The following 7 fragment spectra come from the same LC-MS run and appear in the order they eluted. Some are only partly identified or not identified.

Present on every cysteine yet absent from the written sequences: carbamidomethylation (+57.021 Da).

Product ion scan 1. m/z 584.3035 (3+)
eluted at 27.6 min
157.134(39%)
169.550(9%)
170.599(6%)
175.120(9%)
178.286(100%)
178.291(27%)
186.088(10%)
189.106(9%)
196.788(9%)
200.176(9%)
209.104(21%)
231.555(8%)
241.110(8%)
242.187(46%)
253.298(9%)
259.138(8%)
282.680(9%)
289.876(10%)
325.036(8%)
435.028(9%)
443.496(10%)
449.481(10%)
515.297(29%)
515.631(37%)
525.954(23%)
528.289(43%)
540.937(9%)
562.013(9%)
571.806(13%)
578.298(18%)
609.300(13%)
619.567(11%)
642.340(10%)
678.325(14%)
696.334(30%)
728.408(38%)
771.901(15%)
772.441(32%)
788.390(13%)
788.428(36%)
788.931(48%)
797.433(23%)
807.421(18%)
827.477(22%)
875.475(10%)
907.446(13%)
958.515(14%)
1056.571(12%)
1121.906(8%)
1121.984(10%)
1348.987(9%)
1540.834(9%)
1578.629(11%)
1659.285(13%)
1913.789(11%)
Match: HAVTEASPMVKAKD[-18.0106]ER 45%; HAVTEASPMVKAKDE[-18.0106]R 40%
Assigned peaks under the best match:
157.134(39%) [unknown]
169.550(9%) [unknown]
170.599(6%) [unknown]
175.120(9%) [y1]
178.286(100%) [unknown]
178.291(27%) [unknown]
186.088(10%) [unknown]
189.106(9%) [unknown]
196.788(9%) [unknown]
200.176(9%) [unknown]
209.104(21%) [b2]
231.555(8%) [unknown]
241.110(8%) [unknown]
242.187(46%) [unknown]
253.298(9%) [unknown]
259.138(8%) [unknown]
282.680(9%) [unknown]
289.876(10%) [unknown]
325.036(8%) [unknown]
435.028(9%) [unknown]
443.496(10%) [unknown]
449.481(10%) [unknown]
515.297(29%) [unknown]
515.631(37%) [unknown]
525.954(23%) [unknown]
528.289(43%) [y9^2]
540.937(9%) [unknown]
562.013(9%) [unknown]
571.806(13%) [y10^2]
578.298(18%) [precursor-H2O^3]
609.300(13%) [b6]
619.567(11%) [unknown]
642.340(10%) [unknown]
678.325(14%) [b7-H2O]
696.334(30%) [b7]
728.408(38%) [y6]
771.901(15%) [y14^2]
772.441(32%) [unknown]
788.390(13%) [unknown]
788.428(36%) [unknown]
788.931(48%) [unknown]
797.433(23%) [unknown]
807.421(18%) [y15^2]
827.477(22%) [y7]
875.475(10%) [unknown]
907.446(13%) [unknown]
958.515(14%) [y8]
1056.571(12%) [unknown]
1121.906(8%) [unknown]
1121.984(10%) [unknown]
1348.987(9%) [unknown]
1540.834(9%) [unknown]
1578.629(11%) [unknown]
1659.285(13%) [unknown]
1913.789(11%) [unknown]

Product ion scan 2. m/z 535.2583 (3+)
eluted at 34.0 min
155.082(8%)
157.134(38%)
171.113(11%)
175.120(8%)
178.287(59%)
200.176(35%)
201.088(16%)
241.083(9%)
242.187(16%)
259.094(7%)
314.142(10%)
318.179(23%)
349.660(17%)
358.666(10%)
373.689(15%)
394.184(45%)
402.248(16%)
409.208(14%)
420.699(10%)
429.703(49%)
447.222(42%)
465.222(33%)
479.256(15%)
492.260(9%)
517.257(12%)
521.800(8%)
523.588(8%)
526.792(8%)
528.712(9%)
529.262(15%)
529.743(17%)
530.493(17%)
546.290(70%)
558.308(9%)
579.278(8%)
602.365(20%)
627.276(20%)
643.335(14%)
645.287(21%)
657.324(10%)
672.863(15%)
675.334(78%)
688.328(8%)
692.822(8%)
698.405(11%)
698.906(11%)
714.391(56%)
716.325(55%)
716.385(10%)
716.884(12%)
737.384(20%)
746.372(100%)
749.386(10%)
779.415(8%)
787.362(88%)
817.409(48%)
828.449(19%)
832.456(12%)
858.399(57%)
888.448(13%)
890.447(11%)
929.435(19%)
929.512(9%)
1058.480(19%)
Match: REE[+14.0157]ESAAAAEVEE[+14.0157]R 25%; REEE[+14.0157]SAAAAEVEE[+14.0157]R 25%; RE[+14.0157]EESAAAAEVEE[+14.0157]R 25%; R[+14.0157]EEESAAAAEVEE[+14.0157]R 10%
Assigned peaks under the best match:
155.082(8%) [unknown]
157.134(38%) [unknown]
171.113(11%) [unknown]
175.120(8%) [y1]
178.287(59%) [unknown]
200.176(35%) [unknown]
201.088(16%) [internal AE]
241.083(9%) [unknown]
242.187(16%) [unknown]
259.094(7%) [unknown]
314.142(10%) [b5-H2O^2]
318.179(23%) [y2]
349.660(17%) [b6-H2O^2]
358.666(10%) [b6^2]
373.689(15%) [y6^2]
394.184(45%) [b7^2]
402.248(16%) [unknown]
409.208(14%) [y7^2]
420.699(10%) [b8-H2O^2]
429.703(49%) [b8^2]
447.222(42%) [y3]
465.222(33%) [b9^2]
479.256(15%) [unknown]
492.260(9%) [unknown]
517.257(12%) [unknown]
521.800(8%) [unknown]
523.588(8%) [unknown]
526.792(8%) [unknown]
528.712(9%) [unknown]
529.262(15%) [unknown]
529.743(17%) [b10^2]
530.493(17%) [unknown]
546.290(70%) [y4]
558.308(9%) [unknown]
579.278(8%) [b11^2]
602.365(20%) [unknown]
627.276(20%) [b5-H2O]
643.335(14%) [unknown]
645.287(21%) [b5]
657.324(10%) [y5-H2O]
672.863(15%) [unknown]
675.334(78%) [y5]
688.328(8%) [a6]
692.822(8%) [unknown]
698.405(11%) [unknown]
698.906(11%) [unknown]
714.391(56%) [unknown]
716.325(55%) [b6]
716.385(10%) [unknown]
716.884(12%) [unknown]
737.384(20%) [unknown]
746.372(100%) [y6]
749.386(10%) [unknown]
779.415(8%) [unknown]
787.362(88%) [b7]
817.409(48%) [y7]
828.449(19%) [unknown]
832.456(12%) [unknown]
858.399(57%) [b8]
888.448(13%) [y8]
890.447(11%) [unknown]
929.435(19%) [b9]
929.512(9%) [unknown]
1058.480(19%) [b10]

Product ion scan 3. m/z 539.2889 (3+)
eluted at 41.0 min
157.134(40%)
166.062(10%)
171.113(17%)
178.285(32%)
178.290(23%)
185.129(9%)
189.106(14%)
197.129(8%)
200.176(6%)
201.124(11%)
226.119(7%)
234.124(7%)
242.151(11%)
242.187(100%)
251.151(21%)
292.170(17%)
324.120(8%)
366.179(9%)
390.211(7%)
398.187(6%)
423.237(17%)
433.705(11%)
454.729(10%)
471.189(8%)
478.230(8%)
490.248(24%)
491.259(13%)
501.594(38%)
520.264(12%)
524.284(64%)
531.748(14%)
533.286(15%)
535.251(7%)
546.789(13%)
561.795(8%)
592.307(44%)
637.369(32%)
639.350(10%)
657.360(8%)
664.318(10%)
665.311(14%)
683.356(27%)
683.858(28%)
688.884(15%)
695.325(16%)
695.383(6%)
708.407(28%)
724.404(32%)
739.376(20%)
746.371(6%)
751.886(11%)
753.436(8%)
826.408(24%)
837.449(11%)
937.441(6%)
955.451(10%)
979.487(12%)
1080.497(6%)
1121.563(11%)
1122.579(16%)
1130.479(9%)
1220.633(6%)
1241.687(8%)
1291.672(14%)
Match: IHDKPSTEAITSFR[+14.0157] 85%
Modified residues: methylation on R14
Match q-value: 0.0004
Assigned peaks:
157.134(40%) [unknown]
166.062(10%) [unknown]
171.113(17%) [unknown]
178.285(32%) [unknown]
178.290(23%) [unknown]
185.129(9%) [unknown]
189.106(14%) [unknown]
197.129(8%) [unknown]
200.176(6%) [unknown]
201.124(11%) [unknown]
226.119(7%) [unknown]
234.124(7%) [unknown]
242.151(11%) [unknown]
242.187(100%) [unknown]
251.151(21%) [b2]
292.170(17%) [unknown]
324.120(8%) [unknown]
366.179(9%) [b3]
390.211(7%) [b7^2]
398.187(6%) [unknown]
423.237(17%) [y3]
433.705(11%) [unknown]
454.729(10%) [b8^2]
471.189(8%) [unknown]
478.230(8%) [unknown]
490.248(24%) [b9^2]
491.259(13%) [unknown]
501.594(38%) [y13^3]
520.264(12%) [unknown]
524.284(64%) [y4]
531.748(14%) [unknown]
533.286(15%) [precursor-H2O^3]
535.251(7%) [unknown]
546.789(13%) [b10^2]
561.795(8%) [y10^2]
592.307(44%) [unknown]
637.369(32%) [y5]
639.350(10%) [unknown]
657.360(8%) [unknown]
664.318(10%) [unknown]
665.311(14%) [unknown]
683.356(27%) [y12^2]
683.858(28%) [y12^2 iso1]
688.884(15%) [unknown]
695.325(16%) [unknown]
695.383(6%) [unknown]
708.407(28%) [y6]
724.404(32%) [unknown]
739.376(20%) [unknown]
746.371(6%) [unknown]
751.886(11%) [y13^2]
753.436(8%) [unknown]
826.408(24%) [unknown]
837.449(11%) [y7]
937.441(6%) [unknown]
955.451(10%) [unknown]
979.487(12%) [b9]
1080.497(6%) [unknown]
1121.563(11%) [unknown]
1122.579(16%) [y10]
1130.479(9%) [unknown]
1220.633(6%) [unknown]
1241.687(8%) [unknown]
1291.672(14%) [unknown]

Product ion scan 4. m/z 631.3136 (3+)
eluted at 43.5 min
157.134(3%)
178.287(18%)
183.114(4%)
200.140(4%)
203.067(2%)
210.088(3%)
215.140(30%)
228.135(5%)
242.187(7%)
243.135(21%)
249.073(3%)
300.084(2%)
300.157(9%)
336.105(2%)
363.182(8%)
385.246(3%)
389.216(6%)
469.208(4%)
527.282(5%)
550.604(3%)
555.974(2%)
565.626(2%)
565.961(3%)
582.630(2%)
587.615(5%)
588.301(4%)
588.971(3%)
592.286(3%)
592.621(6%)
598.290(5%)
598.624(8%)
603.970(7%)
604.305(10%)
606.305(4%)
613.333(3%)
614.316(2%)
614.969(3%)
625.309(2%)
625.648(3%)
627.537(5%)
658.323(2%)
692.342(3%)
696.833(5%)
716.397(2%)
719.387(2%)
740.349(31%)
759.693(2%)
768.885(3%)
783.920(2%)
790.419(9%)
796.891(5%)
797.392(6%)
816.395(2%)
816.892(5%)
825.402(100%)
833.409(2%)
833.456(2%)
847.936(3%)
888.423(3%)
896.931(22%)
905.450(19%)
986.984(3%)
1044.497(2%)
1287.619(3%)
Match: VE[+14.0157]GISALRDESDKDGMR 90%
Modified residues: methylation on E2
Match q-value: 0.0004
Assigned peaks:
157.134(3%) [unknown]
178.287(18%) [unknown]
183.114(4%) [unknown]
200.140(4%) [unknown]
203.067(2%) [internal SD]
210.088(3%) [unknown]
215.140(30%) [a2]
228.135(5%) [unknown]
242.187(7%) [unknown]
243.135(21%) [b2]
249.073(3%) [unknown]
300.084(2%) [unknown]
300.157(9%) [b3]
336.105(2%) [unknown]
363.182(8%) [y3]
385.246(3%) [internal ISAL]
389.216(6%) [unknown]
469.208(4%) [y8^2]
527.282(5%) [unknown]
550.604(3%) [y15^3]
555.974(2%) [unknown]
565.626(2%) [unknown]
565.961(3%) [unknown]
582.630(2%) [unknown]
587.615(5%) [unknown]
588.301(4%) [unknown]
588.971(3%) [unknown]
592.286(3%) [unknown]
592.621(6%) [unknown]
598.290(5%) [y16^3]
598.624(8%) [y16^3 iso1]
603.970(7%) [unknown]
604.305(10%) [unknown]
606.305(4%) [y5]
613.333(3%) [unknown]
614.316(2%) [unknown]
614.969(3%) [unknown]
625.309(2%) [precursor-H2O^3]
625.648(3%) [precursor-H2O^3 iso1]
627.537(5%) [unknown]
658.323(2%) [unknown]
692.342(3%) [unknown]
696.833(5%) [y12^2]
716.397(2%) [unknown]
719.387(2%) [unknown]
740.349(31%) [y13^2]
759.693(2%) [unknown]
768.885(3%) [unknown]
783.920(2%) [unknown]
790.419(9%) [unknown]
796.891(5%) [y14^2]
797.392(6%) [y14^2 iso1]
816.395(2%) [y15-H2O^2]
816.892(5%) [y15-NH3^2]
825.402(100%) [y15^2]
833.409(2%) [unknown]
833.456(2%) [unknown]
847.936(3%) [unknown]
888.423(3%) [y16-NH3^2]
896.931(22%) [y16^2]
905.450(19%) [unknown]
986.984(3%) [unknown]
1044.497(2%) [unknown]
1287.619(3%) [unknown]

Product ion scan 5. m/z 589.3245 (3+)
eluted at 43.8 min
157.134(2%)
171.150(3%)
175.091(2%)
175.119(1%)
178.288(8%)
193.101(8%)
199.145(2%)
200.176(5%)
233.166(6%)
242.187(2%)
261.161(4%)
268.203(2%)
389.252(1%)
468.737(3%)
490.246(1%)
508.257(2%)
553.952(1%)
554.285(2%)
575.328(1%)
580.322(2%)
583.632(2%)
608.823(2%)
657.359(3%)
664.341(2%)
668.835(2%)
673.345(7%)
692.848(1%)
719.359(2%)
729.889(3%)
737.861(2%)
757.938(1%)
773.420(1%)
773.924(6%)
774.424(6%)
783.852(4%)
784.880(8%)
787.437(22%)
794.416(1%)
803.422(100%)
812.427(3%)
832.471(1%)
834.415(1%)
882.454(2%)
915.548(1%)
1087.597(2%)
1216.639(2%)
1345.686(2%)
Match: IVLVTGATAGFGECITR as its M+1 isotope 25%; LFQAFRQADASISRR 10%
Assigned peaks under the best match:
157.134(2%) [unknown]
171.150(3%) [unknown]
175.091(2%) [unknown]
175.119(1%) [y1]
178.288(8%) [unknown]
193.101(8%) [unknown]
199.145(2%) [unknown]
200.176(5%) [unknown]
233.166(6%) [unknown]
242.187(2%) [unknown]
261.161(4%) [unknown]
268.203(2%) [unknown]
389.252(1%) [y3]
468.737(3%) [unknown]
490.246(1%) [unknown]
508.257(2%) [unknown]
553.952(1%) [unknown]
554.285(2%) [unknown]
575.328(1%) [unknown]
580.322(2%) [unknown]
583.632(2%) [unknown]
608.823(2%) [unknown]
657.359(3%) [unknown]
664.341(2%) [unknown]
668.835(2%) [unknown]
673.345(7%) [unknown]
692.848(1%) [unknown]
719.359(2%) [unknown]
729.889(3%) [unknown]
737.861(2%) [unknown]
757.938(1%) [unknown]
773.420(1%) [unknown]
773.924(6%) [unknown]
774.424(6%) [unknown]
783.852(4%) [unknown]
784.880(8%) [unknown]
787.437(22%) [unknown]
794.416(1%) [unknown]
803.422(100%) [unknown]
812.427(3%) [unknown]
832.471(1%) [unknown]
834.415(1%) [unknown]
882.454(2%) [unknown]
915.548(1%) [unknown]
1087.597(2%) [b12]
1216.639(2%) [b13]
1345.686(2%) [unknown]

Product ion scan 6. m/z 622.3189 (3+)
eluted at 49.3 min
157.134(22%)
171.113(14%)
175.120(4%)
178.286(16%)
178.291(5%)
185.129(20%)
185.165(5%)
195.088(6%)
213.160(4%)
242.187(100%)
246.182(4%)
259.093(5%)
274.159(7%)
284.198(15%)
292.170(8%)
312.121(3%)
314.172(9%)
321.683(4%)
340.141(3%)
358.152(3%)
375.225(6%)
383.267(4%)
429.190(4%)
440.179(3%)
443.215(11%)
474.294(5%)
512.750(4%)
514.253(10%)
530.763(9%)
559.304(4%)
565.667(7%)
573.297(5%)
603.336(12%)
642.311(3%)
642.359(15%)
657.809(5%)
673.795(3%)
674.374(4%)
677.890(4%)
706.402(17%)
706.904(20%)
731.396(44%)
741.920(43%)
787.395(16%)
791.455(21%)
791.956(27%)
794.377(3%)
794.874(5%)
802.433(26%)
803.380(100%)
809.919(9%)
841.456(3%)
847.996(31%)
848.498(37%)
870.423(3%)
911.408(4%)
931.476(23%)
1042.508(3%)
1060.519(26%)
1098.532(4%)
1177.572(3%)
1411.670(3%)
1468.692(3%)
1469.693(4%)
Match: unknown

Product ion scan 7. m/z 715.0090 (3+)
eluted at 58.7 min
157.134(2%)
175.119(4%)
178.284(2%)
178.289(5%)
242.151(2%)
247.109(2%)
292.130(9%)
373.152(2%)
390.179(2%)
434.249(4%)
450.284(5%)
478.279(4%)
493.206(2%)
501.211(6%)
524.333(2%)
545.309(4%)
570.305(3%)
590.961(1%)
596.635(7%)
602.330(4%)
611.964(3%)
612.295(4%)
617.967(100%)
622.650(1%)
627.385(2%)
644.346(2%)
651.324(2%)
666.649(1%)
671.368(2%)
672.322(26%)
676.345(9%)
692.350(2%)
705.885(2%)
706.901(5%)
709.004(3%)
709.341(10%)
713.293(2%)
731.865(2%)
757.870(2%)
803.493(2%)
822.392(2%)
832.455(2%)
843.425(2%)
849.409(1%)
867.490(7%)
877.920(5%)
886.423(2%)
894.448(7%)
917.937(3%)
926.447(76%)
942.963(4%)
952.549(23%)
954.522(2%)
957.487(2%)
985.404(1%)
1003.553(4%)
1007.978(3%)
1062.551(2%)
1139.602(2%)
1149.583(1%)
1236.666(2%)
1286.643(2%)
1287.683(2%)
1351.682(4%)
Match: GAYPGW[+31.9898]QPDANSPVM[+15.9949]HLVR 85%
Modified residues: dioxidation on W6 and oxidation on M15
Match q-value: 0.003
Assigned peaks:
157.134(2%) [unknown]
175.119(4%) [y1]
178.284(2%) [unknown]
178.289(5%) [unknown]
242.151(2%) [unknown]
247.109(2%) [unknown]
292.130(9%) [b3]
373.152(2%) [internal PGW[+31.9898]]
390.179(2%) [unknown]
434.249(4%) [y7^2]
450.284(5%) [unknown]
478.279(4%) [unknown]
493.206(2%) [unknown]
501.211(6%) [internal PGW[+31.9898]Q]
524.333(2%) [y4]
545.309(4%) [unknown]
570.305(3%) [y10^2]
590.961(1%) [unknown]
596.635(7%) [unknown]
602.330(4%) [unknown]
611.964(3%) [unknown]
612.295(4%) [unknown]
617.967(100%) [y16^3]
622.650(1%) [unknown]
627.385(2%) [unknown]
644.346(2%) [y12-CH4SO^2]
651.324(2%) [unknown]
666.649(1%) [unknown]
671.368(2%) [y5]
672.322(26%) [y17^3]
676.345(9%) [y12^2]
692.350(2%) [unknown]
705.885(2%) [unknown]
706.901(5%) [unknown]
709.004(3%) [precursor-H2O^3]
709.341(10%) [unknown]
713.293(2%) [internal PGW[+31.9898]QPD]
731.865(2%) [y13-NH3^2]
757.870(2%) [unknown]
803.493(2%) [y7-CH4SO]
822.392(2%) [unknown]
832.455(2%) [unknown]
843.425(2%) [unknown]
849.409(1%) [y14^2]
867.490(7%) [y7]
877.920(5%) [y15^2]
886.423(2%) [unknown]
894.448(7%) [y16-CH4SO^2]
917.937(3%) [y16-NH3^2]
926.447(76%) [y16^2]
942.963(4%) [unknown]
952.549(23%) [unknown]
954.522(2%) [y8]
957.487(2%) [unknown]
985.404(1%) [unknown]
1003.553(4%) [unknown]
1007.978(3%) [y17^2]
1062.551(2%) [unknown]
1139.602(2%) [y10]
1149.583(1%) [unknown]
1236.666(2%) [unknown]
1286.643(2%) [unknown]
1287.683(2%) [y12-CH4SO]
1351.682(4%) [y12]

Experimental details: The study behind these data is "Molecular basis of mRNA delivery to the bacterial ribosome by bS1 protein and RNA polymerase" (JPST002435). The sample analysed here came from Escherichia coli. Sample conditions: fraction: peptide SEC fraction 10. The peptides come from proteins digested with trypsin. Data were collected with HCD fragmentation on Orbitrap Fusion Lumos.